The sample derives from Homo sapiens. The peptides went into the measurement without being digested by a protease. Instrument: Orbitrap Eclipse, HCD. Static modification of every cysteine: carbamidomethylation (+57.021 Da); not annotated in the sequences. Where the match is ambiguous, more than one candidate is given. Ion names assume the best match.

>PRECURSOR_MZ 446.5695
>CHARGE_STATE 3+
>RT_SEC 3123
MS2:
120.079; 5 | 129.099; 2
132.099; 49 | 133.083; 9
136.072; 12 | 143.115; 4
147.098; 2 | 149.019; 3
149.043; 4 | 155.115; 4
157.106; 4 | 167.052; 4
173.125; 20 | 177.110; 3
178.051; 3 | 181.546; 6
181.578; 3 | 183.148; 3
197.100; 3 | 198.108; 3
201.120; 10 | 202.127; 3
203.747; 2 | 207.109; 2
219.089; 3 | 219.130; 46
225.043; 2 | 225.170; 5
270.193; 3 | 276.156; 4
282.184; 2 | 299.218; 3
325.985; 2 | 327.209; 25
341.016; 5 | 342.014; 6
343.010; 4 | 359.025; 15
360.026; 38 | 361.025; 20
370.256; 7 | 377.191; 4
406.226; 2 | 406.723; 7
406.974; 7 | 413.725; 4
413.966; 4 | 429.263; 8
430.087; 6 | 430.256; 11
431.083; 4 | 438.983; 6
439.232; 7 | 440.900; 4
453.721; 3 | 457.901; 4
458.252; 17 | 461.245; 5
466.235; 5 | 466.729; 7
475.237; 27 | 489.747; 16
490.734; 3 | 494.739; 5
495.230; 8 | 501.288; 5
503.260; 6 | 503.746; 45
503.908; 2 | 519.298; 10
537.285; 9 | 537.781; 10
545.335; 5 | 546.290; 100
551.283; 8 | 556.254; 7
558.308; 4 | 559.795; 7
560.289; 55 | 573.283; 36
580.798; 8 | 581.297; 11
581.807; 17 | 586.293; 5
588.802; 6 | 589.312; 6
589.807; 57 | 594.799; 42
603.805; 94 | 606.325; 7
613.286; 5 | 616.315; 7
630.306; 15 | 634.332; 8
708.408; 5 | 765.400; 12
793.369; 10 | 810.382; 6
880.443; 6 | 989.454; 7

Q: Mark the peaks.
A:
219.130: y(2) +SL
545.335: y(5) +RGI
708.408: y(6) +Y
880.443: y(8) +DG
270.193: b(2) +RL
327.209: b(3) +G
458.252: b(4) +M
573.283: b(5) +D
630.306: b(6) +G
793.369: b(7) +Y
475.237: b(8)^2 +R
503.746: b(9)^2 +G
560.289: b(10)^2 +I
603.805: b(11)^2 +S
201.120: y(2)-H2O
556.254: b(5)-NH3
613.286: b(6)-NH3
466.235: b(8)-H2O^2
466.729: b(8)-NH3^2
989.454: b(9)-NH3
494.739: b(9)-H2O^2
495.230: b(9)-NH3^2
551.283: b(10)-H2O^2
594.799: b(11)-H2O^2
299.218: a(3)
430.256: a(4)
440.900: prec-NH3^3
377.191: int. GYR

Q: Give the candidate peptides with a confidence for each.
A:
1. RLGMDGYRGISL 99%

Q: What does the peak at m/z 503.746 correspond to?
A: The annotation at m/z 503.746 is b(9)^2, which stands for the first 9 residues (RLGMDGYRG), charge 2+.